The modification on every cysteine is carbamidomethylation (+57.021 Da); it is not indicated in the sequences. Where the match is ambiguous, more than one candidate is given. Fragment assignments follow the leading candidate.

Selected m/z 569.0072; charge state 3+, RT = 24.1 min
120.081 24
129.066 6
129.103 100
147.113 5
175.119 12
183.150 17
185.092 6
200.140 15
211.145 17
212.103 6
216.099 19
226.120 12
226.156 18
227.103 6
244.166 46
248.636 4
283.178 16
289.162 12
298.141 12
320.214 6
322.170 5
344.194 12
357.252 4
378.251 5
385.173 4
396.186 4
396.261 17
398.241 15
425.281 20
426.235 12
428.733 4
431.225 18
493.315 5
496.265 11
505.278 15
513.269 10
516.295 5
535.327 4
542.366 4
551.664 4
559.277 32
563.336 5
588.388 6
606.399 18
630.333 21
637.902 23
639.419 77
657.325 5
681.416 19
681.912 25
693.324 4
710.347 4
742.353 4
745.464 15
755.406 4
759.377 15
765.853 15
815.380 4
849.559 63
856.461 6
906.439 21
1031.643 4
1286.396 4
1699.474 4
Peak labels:
147.113 y1 +K
244.166 y2 +P
357.252 y3 +L
542.366 y5 +GK
639.419 y6 +P
320.214 y6²⁺
849.559 y8 +PL
425.281 y8²⁺
637.902 y12²⁺
681.416 y13²⁺ +S
745.464 y14²⁺ +K
535.327 y15³⁺ +N
216.099 b2 +TN
344.194 b3 +K
431.225 b4 +S
657.325 b6 +PE
856.461 b8 +AK
428.733 b8²⁺
129.103 y1-H2O
226.156 y2-H2O
710.347 b7-H2O
563.336 precursor-NH3³⁺
283.178 internal PGK
298.141 internal PEA
385.173 internal SPEA
396.261 internal LPGK
426.235 internal PEAK
493.315 internal PLPGK
606.399 internal PLPGKL
681.912 y13²⁺+i
Peptide call: TNKSPEAKPLPGKLPK
Conf.: almost certain
Other candidates: nothing close
Molecular formula: C77H133N21O22; Precursor mass error: +3.7 ppm; Intensity explained: 63%; Bond coverage: 11 of 15; Taxon: Homo sapiens; Observed mass: 1704.000 Da

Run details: The sample was taken from Homo sapiens. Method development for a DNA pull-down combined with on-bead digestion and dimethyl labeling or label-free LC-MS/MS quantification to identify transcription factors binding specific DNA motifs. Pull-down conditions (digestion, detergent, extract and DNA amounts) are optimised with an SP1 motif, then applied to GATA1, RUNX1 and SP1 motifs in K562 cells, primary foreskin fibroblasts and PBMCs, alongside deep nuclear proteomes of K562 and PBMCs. The sample: treatment: SP1 motif DNA; method: label-free; reduction/alkylation: TCEP and MMTS. Protease: trypsin. Method used for fragmentation: HCD.